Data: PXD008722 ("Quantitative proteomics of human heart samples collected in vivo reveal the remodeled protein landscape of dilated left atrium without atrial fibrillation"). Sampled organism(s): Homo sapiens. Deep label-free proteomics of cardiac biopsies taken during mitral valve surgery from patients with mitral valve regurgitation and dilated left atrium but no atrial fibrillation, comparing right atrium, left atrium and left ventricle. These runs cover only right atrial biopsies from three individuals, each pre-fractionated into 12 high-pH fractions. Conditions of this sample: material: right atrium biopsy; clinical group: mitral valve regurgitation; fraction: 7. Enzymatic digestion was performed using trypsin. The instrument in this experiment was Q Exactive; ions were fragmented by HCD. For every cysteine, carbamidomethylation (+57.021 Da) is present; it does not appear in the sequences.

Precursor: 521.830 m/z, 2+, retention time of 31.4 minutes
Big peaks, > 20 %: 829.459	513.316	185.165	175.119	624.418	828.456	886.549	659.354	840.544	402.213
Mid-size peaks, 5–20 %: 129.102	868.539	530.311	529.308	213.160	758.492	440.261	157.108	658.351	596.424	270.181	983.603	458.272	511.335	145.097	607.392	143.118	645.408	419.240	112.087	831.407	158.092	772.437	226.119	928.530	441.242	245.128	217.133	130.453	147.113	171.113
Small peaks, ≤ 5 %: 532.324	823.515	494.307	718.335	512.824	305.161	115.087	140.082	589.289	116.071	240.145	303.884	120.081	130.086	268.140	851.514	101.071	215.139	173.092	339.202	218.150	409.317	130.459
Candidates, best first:
1) RQILLPFR - near certain, 99%
Formula: C49H83N15O10
Theoretical neutral mass: 1041.6447 Da
Intensity explained: 44%
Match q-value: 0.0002
Peak assignments:
175.119 → y1
419.240 → y3
532.324 → y4
645.408 → y5
758.492 → y6
886.549 → y7
511.335 → b4
624.418 → b5
868.539 → b7
157.108 → y1-H2O
158.092 → y1-NH3
305.161 → y2-NH3
402.213 → y3-NH3
268.140 → b2-NH3
494.307 → b4-NH3
607.392 → b5-NH3
851.514 → b7-NH3
596.424 → a5
840.544 → a7
512.824 → prec-H2O^2+
513.316 → prec-NH3^2+
101.071 → immonium Q
112.087 → immonium R-NH3
120.081 → immonium F
Looks chimeric with: LVGLEAPSVR (2+), giving b2 213.160, b3 270.181, y4 458.272, y5 529.308, y6 658.351, y8 828.456